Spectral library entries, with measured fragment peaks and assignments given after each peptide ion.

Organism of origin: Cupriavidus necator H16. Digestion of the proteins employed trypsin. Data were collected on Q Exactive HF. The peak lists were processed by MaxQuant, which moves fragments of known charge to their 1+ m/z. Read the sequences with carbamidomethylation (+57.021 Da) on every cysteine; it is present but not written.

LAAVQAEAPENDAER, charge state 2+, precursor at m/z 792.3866
-----
mz=101.07, I=19, assignment=imm(Q)
mz=143.12, I=45, assignment=internal-AV-CO
mz=157.13, I=33, assignment=a2
mz=171.11, I=16, assignment=internal-AV
mz=175.12, I=33, assignment=y1
mz=185.13, I=95, assignment=b2
mz=210.99, I=52
mz=228.13, I=20, assignment=internal-VQ
mz=242.15, I=25, assignment=internal-AAV
mz=256.17, I=100, assignment=b3
mz=299.17, I=17, assignment=internal-AVQ
mz=327.24, I=28
mz=328.91, I=11
mz=370.21, I=12, assignment=internal-AAVQ
mz=375.20, I=25, assignment=y3
mz=409.44, I=11
mz=758.57, I=11
mz=830.36, I=65, assignment=y7
mz=901.40, I=55, assignment=y8
mz=1030.44, I=21, assignment=y9
mz=1101.47, I=41, assignment=y10
mz=1193.39, I=12
mz=1212.50, I=16, assignment=y11-NH3
mz=1229.53, I=44, assignment=y11
-----
Match confidence: very strong

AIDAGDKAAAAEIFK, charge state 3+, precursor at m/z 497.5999
-----
mz=102.06, I=6, assignment=imm(E)
mz=103.05, I=4
mz=107.99, I=3
mz=120.08, I=44, assignment=imm(F)
mz=129.10, I=50, assignment=y1-H2O
mz=130.09, I=12, assignment=y1-NH3
mz=134.80, I=3
mz=143.08, I=5, assignment=internal-AA
mz=147.11, I=22, assignment=y1
mz=157.13, I=100, assignment=a2
mz=159.08, I=8, assignment=internal-DA-CO
mz=169.66, I=3
mz=185.13, I=13, assignment=b2
mz=187.07, I=9, assignment=internal-DA
mz=214.12, I=3, assignment=internal-AAA
mz=226.12, I=5
mz=248.12, I=3
mz=276.17, I=4, assignment=y2-H2O
mz=293.79, I=3
mz=294.18, I=19, assignment=y2
mz=300.15, I=4, assignment=b3
mz=305.26, I=7
mz=343.16, I=4, assignment=internal-AAAE
mz=407.27, I=4, assignment=y3
mz=418.21, I=4
mz=436.35, I=3
mz=558.25, I=3
mz=749.42, I=7, assignment=y7
mz=820.45, I=7, assignment=y8
mz=900.40, I=4
-----
Match confidence: very strong

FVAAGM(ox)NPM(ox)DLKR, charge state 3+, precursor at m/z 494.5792
-----
mz=103.05, I=3
mz=113.07, I=1
mz=115.09, I=6, assignment=internal-AA-CO
mz=120.08, I=100, assignment=imm(F)
mz=124.04, I=5
mz=129.10, I=5
mz=136.08, I=2
mz=141.07, I=2
mz=143.08, I=5, assignment=internal-AA
mz=143.12, I=2, assignment=internal-VA-CO
mz=147.11, I=2
mz=158.09, I=1, assignment=y1-NH3
mz=171.11, I=3, assignment=internal-VA
mz=175.12, I=8, assignment=y1
mz=188.04, I=3
mz=200.10, I=5, assignment=internal-AAG
mz=205.06, I=3, assignment=internal-GM(ox)
mz=211.56, I=4
mz=219.15, I=36, assignment=a2
mz=247.14, I=9, assignment=b2
mz=255.11, I=1
mz=255.15, I=1
mz=276.10, I=2, assignment=internal-AGM(ox)
mz=287.15, I=2
mz=303.21, I=2, assignment=y2
mz=318.18, I=1, assignment=b3
mz=319.11, I=1, assignment=internal-GM(ox)N
mz=347.14, I=1, assignment=internal-AAGM(ox)
mz=416.30, I=3, assignment=y3
mz=531.32, I=1, assignment=y4
mz=711.41, I=7, assignment=y6-CH4SO
mz=775.41, I=7, assignment=y6
mz=825.46, I=2, assignment=y7-CH4SO
mz=889.45, I=3, assignment=y7
mz=1029.51, I=1, assignment=y9-CH4SO
-----
Match confidence: very strong